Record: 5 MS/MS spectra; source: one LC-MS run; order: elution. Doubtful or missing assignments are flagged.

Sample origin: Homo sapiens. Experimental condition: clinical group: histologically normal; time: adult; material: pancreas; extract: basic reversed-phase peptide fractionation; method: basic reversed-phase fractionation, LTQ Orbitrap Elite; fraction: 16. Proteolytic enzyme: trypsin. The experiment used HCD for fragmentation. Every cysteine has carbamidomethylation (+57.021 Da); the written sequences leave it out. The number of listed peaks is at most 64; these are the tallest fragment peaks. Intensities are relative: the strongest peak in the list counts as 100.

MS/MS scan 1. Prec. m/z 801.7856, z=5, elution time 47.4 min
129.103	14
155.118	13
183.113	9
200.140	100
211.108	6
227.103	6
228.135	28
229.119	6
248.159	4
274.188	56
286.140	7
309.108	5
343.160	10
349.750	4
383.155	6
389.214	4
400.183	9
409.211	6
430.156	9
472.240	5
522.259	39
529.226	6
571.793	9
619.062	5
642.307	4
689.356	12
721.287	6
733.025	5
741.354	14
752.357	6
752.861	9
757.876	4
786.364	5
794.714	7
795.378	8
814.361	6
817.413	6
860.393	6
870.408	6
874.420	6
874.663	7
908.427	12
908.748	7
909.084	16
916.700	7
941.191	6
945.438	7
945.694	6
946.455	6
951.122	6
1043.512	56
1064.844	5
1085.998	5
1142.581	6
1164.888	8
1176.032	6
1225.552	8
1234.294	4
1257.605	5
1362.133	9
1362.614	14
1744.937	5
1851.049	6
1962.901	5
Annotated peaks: y(2) at 274.188; y(3) at 389.214; y(6) at 689.356; y(7) at 817.413; y(7)(2+) at 409.211; y(8) at 946.455; y(9) at 1043.512; y(9)(2+) at 522.259; y(10) at 1142.581; y(10)(2+) at 571.793; y(11) at 1257.605; y(13)(2+) at 757.876; y(21)(3+) at 794.714; y(24)(2+) at 1362.133; y(24)(3+) at 908.427; y(25)(3+) at 951.122; y(28)(3+) at 1064.844; y(31)(3+) at 1164.888; b(2) at 228.135; b(3) at 343.160; b(4) at 400.183; b(2)-17 at 211.108; b(4)-17 at 383.155; a(2) at 200.140; internal PE at 227.103; internal ID at 229.119; internal IDG at 286.140; internal GDQE at 430.156; internal KEDV at 472.240
Top hit: NIDGIGDQEVIKPEN[Deamidated]GEHQDSTLKEDVPEQGKDDVR
Match probability: 75%
Not ruled out: NIDGIGDQEVIKPENGEHQ[Deamidated]DSTLKEDVPEQGKDDVR [5%]; NIDGIGDQ[Deamidated]EVIKPENGEHQDSTLKEDVPEQGKDDVR [5%]
Localization is not certain.
Taxon: Homo sapiens
Precursor neutral mass: 4003.892 Da

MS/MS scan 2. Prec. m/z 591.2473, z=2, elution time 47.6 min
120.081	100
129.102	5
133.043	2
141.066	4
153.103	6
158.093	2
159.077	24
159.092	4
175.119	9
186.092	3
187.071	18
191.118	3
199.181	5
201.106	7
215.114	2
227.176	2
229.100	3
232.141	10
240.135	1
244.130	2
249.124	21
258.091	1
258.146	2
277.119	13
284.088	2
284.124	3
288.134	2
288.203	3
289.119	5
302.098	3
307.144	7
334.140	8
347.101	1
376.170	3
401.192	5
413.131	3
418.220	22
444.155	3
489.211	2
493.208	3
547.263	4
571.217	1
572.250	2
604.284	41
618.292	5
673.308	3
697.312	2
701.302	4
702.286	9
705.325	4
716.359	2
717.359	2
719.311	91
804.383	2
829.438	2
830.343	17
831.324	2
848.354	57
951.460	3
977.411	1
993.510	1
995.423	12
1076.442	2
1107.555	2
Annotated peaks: y(1) at 175.119; y(2) at 232.141; y(3) at 418.220; y(4) at 547.263; y(5) at 604.284; y(6) at 719.311; y(7) at 848.354; y(8) at 995.423; b(2) at 187.071; b(3) at 334.140; y(1)-17 at 158.093; y(2)-17 at 215.114; y(3)-17 at 401.192; y(6)-18 at 701.302; y(6)-17 at 702.286; y(7)-18 at 830.343; y(7)-17 at 831.324; y(8)-18 at 977.411; y(8)-18(2+) at 489.211; a(2) at 159.077; internal FE-28 at 249.124; internal FE at 277.119; internal EN[Deamidated]G-18 at 284.088; internal EN[Deamidated]G at 302.098; immonium F at 120.081; immonium W at 159.092
Top hit: DAFEN[Deamidated]GEWGR
Match probability: 99%
Elemental formula: C51H68N14O19
Calculated mass: 1180.4785 Da
Intensity explained: 81%
Taxon: Homo sapiens
Precursor neutral mass: 1180.480 Da

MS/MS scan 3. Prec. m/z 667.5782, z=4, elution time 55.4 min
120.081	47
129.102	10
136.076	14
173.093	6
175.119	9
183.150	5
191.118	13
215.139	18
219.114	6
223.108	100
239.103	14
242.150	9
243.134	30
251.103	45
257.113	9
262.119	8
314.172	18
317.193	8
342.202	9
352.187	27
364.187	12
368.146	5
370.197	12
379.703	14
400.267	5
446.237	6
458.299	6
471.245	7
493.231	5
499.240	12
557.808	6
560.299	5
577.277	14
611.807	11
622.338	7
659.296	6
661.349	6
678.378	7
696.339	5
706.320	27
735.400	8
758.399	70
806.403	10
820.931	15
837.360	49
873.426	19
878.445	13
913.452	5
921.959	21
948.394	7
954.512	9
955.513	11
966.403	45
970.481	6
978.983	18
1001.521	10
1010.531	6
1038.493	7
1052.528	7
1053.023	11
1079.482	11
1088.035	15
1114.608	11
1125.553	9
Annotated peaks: y(3) at 400.267; y(4) at 560.299; y(5) at 661.349; y(6) at 758.399; y(6)(2+) at 379.703; y(7) at 873.426; y(8) at 1001.521; y(9) at 1114.608; y(9)(2+) at 557.808; y(11)(2+) at 678.378; y(12)(2+) at 735.400; y(14)(2+) at 820.931; y(15)(2+) at 878.445; y(16)(2+) at 921.959; y(17)(2+) at 978.983; y(19)(2+) at 1088.035; y(21)(3+) at 806.403; b(2) at 251.103; b(3) at 364.187; b(4) at 493.231; y(1)-18 at 129.102; y(16)-17(2+) at 913.452; a(2) at 223.108; internal AF-28 at 191.118; internal LE-28 at 215.139; internal AF at 219.114; internal LQ at 242.150; internal LE at 243.134; internal FN at 262.119; internal LEA at 314.172; immonium F at 120.081; immonium Y at 136.076
Top hit: SYLEAFNSN[Deamidated]GNNLQLKDPTCRPK
Match probability: 98%
Elemental formula: C114H179N33O39S
Calculated mass: 2666.2759 Da
Intensity explained: 61%
Taxon: Homo sapiens
Precursor neutral mass: 2666.284 Da

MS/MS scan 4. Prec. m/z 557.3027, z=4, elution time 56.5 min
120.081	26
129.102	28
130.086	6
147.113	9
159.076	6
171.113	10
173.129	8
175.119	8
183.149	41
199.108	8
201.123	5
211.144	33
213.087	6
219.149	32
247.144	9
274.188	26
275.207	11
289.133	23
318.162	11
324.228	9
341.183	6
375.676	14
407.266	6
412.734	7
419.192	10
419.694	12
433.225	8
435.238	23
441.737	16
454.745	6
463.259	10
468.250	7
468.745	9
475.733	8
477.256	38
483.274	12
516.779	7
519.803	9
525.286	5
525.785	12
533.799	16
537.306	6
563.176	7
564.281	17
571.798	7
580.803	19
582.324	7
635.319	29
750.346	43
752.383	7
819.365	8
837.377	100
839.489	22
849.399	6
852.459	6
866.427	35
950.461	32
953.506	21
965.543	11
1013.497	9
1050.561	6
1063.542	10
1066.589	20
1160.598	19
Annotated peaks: y(1) at 147.113; y(2) at 275.207; y(3) at 435.238; y(4) at 564.281; y(5) at 635.319; y(5)(2+) at 318.162; y(6) at 750.346; y(6)(2+) at 375.676; y(7) at 837.377; y(7)(2+) at 419.192; y(8) at 950.461; y(8)(2+) at 475.733; y(9) at 1063.542; y(10) at 1160.598; y(10)(2+) at 580.803; b(2) at 199.108; b(8)(2+) at 441.737; b(9) at 953.506; b(9)(2+) at 477.256; b(10) at 1066.589; b(10)(2+) at 533.799; b(11)(2+) at 582.324; y(1)-18 at 129.102; y(1)-17 at 130.086; y(7)-18 at 819.365; y(10)-18(2+) at 571.798; b(5)-18 at 537.306; b(8)-17(2+) at 433.225; b(9)-18(2+) at 468.250; b(9)-17(2+) at 468.745; b(10)-17(2+) at 525.286; a(2) at 171.113; internal LS-28 at 173.129; internal LP-28 at 183.149; internal LS at 201.123; internal LP at 211.144; internal PD at 213.087; internal CK at 289.133; internal LPL at 324.228; internal PDK at 341.183
Top hit: TPDKLQQAALPLLSN[Deamidated]AECKK
Match probability: 99%
Elemental formula: C96H164N26O32S
Calculated mass: 2225.1726 Da
Intensity explained: 71%
Precursor neutral mass: 2225.182 Da

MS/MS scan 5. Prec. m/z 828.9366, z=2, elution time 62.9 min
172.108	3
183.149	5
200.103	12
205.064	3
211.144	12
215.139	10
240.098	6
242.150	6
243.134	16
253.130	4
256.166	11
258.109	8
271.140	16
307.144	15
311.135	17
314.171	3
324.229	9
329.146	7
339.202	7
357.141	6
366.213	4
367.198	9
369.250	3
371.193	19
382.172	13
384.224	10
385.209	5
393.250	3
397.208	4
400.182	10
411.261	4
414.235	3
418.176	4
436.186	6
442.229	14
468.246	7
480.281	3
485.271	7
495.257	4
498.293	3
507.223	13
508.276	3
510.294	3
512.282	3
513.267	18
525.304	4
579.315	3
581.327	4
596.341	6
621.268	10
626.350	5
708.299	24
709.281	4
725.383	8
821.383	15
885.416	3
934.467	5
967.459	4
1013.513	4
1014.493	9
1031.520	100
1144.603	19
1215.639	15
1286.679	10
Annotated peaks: y(2) at 307.144; y(3) at 436.186; y(4) at 507.223; y(5) at 621.268; y(6) at 708.299; y(7) at 821.383; y(8) at 934.467; y(9) at 1031.520; y(10) at 1144.603; y(11) at 1215.639; y(12) at 1286.679; b(2) at 243.134; b(3) at 371.193; b(4) at 442.229; b(5) at 513.267; b(6) at 626.350; y(3)-18 at 418.176; y(9)-18 at 1013.513; y(9)-17 at 1014.493; b(5)-18 at 495.257; a(2) at 215.139; a(4) at 414.235; a(5) at 485.271; internal QA-28 at 172.108; internal LP-28 at 183.149; internal QA at 200.103; internal LP at 211.144; internal AAL at 256.166; internal Q[Deamidated]Q at 258.109; internal QAA at 271.140; internal LPL at 324.229; internal Q[Deamidated]QA at 329.146; internal QAAL at 384.224; internal Q[Deamidated]QAA at 400.182; internal PLLS at 411.261; internal PLLSN at 525.304; internal PLLSNA at 596.341
Top hit: LQ[Deamidated]QAALPLLSNAECK
Match probability: 85%
Not ruled out: LQQ[Deamidated]AALPLLSNAECK [10%]
Localization is not certain.
Elemental formula: C71H121N19O24S
Calculated mass: 1655.8553 Da
Intensity explained: 76%
Precursor neutral mass: 1655.859 Da